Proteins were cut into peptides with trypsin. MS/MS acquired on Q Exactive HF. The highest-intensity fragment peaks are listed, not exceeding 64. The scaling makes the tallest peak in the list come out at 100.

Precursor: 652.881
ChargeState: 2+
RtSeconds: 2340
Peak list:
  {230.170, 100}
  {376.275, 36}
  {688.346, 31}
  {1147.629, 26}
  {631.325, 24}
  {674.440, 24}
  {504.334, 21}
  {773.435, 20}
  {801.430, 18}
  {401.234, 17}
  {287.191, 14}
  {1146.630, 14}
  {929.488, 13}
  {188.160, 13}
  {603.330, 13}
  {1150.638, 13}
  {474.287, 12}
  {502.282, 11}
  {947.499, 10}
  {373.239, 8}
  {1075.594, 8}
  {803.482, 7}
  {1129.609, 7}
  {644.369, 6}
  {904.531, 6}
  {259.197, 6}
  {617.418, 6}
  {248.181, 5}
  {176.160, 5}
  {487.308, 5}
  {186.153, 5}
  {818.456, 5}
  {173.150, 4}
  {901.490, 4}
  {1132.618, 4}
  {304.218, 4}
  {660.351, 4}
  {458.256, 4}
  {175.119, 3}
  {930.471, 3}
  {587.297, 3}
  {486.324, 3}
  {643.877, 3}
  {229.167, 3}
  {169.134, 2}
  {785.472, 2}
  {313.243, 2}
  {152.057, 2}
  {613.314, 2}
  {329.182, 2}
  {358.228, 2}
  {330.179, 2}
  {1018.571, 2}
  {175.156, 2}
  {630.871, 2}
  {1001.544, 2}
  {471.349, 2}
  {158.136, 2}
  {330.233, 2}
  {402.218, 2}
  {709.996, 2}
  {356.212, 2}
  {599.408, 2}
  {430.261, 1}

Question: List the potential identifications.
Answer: [TMT6plex]-GNTEGLQK[TMT6plex] (99%)

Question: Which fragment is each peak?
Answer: 376.275 [y1+], 504.334 [y2+], 617.418 [y3+], 674.440 [y4+], 803.482 [y5+], 904.531 [y6+], 1018.571 [y7+], 287.191 [b1+], 401.234 [b2+], 502.282 [b3+], 631.325 [b4+], 688.346 [b5+], 801.430 [b6+], 929.488 [b7+], 486.324 [y2-H2O+], 487.308 [y2-NH3+], 599.408 [y3-H2O+], 785.472 [y5-H2O+], 1001.544 [y7-NH3+], 613.314 [b4-H2O+], 259.197 [a1+], 373.239 [a2+], 474.287 [a3+], 603.330 [a4+], 660.351 [a5+], 773.435 [a6+], 901.490 [a7+], 643.877 [precursor-H2O++], 644.369 [precursor-NH3++], 230.170 [intact tag]

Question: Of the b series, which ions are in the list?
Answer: b1, b2, b3, b4, b5, b6 and b7.

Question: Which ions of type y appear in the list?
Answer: y1, y2, y3, y4, y5, y6 and y7.

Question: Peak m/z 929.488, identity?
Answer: That's b7+ at m/z 929.488, in other words the first 7 residues (GNTEGLQ), charge 1+.